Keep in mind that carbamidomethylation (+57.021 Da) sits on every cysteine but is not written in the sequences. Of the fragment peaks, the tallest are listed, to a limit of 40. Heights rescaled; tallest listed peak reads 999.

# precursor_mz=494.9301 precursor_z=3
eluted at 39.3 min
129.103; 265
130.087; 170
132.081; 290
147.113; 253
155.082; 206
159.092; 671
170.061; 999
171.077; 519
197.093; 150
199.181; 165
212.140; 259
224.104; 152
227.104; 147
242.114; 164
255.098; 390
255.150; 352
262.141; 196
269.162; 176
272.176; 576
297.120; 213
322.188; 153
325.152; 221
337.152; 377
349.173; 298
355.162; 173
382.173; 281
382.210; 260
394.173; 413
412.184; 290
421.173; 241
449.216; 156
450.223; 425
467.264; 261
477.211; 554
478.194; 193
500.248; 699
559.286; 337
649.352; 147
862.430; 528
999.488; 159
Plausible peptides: {"WIALHGNQITSDK": "99%"}
Molecular formula: C66H103N19O20
Bond coverage: 6 of 12
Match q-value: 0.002
From protein: Fibromodulin (FMOD, Q06828)
Species: Homo sapiens
Neutral mass: 1481.768 Da
Specificity: one end was not made by the enzyme
Order not shown by the fragments: W1-L4, G6-I9
Interpreted peaks:
129.10,y1-H2O
130.09,y1-NH3
147.11,y1
159.09,immonium W
262.14,y2
272.18,a2
322.19,int(ALH)
349.17,y3
450.22,y4
500.25,y9++
862.43,y8
999.49,y9

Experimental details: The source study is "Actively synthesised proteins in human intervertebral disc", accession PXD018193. This one is from Homo sapiens. Experimental condition: material: annulus fibrosus; clinical group: adolescent idiopathic scoliosis (young, non-degenerated); treatment: ex vivo explant culture with heavy arginine and lysine in hypoxia (1% oxygen); time: 7 days; medium: arginine- and lysine-free alpha-MEM with 10% dialysed FBS, Arg6 and Lys4. Protease: trypsin. Mass spectrometer Orbitrap Fusion Lumos, fragmentation HCD.